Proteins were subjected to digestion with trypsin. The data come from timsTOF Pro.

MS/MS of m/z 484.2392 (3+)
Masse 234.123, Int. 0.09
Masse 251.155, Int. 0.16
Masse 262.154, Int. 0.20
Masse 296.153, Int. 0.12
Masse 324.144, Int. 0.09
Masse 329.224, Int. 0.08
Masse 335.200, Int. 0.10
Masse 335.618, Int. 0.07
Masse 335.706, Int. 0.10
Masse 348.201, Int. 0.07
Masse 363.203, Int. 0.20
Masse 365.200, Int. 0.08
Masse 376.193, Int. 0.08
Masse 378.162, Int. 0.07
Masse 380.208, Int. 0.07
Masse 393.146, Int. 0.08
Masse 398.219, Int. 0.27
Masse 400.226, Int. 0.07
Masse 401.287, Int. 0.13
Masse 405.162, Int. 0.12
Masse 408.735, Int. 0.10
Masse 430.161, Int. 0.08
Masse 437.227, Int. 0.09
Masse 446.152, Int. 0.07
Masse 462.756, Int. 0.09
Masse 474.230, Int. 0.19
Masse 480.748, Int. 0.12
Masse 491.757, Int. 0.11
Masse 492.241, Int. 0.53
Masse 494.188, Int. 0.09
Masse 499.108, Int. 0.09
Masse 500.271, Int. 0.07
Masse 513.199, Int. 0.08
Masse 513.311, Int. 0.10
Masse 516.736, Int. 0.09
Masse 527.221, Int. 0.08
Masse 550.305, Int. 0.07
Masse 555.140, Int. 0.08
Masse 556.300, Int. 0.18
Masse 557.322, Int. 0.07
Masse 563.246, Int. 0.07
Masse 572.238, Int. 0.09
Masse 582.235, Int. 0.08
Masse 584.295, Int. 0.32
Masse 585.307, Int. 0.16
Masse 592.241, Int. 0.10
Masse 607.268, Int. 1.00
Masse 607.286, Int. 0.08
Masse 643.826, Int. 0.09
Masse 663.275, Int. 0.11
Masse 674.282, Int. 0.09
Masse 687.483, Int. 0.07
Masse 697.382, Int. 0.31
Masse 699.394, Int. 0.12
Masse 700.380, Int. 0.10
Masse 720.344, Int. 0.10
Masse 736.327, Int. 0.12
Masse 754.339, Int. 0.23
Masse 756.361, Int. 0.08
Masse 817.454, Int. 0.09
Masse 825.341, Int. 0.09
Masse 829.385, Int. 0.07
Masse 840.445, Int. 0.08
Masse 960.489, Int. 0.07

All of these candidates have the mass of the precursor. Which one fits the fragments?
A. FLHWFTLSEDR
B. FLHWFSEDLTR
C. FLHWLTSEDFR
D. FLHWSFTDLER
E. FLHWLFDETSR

Answer: E
A count of matched b and y ions gives 3 for A, 4 for B, 4 for C, 2 for D and 8 for E.

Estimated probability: 99%
Identified fragments: 607.27 -> y(5) | 492.24 -> y(4) | 584.30 -> b(4) | 697.38 -> b(5) | 398.22 -> b(3) | 754.34 -> y(6) | 262.15 -> y(2) | 363.20 -> y(3) | 474.23 -> y(4)-H2O | 556.30 -> a(4) | 736.33 -> y(6)-H2O | 296.15 -> int(HW-CO) | 324.14 -> int(HW) | 437.23 -> int(LHW) | 380.21 -> b(3)-H2O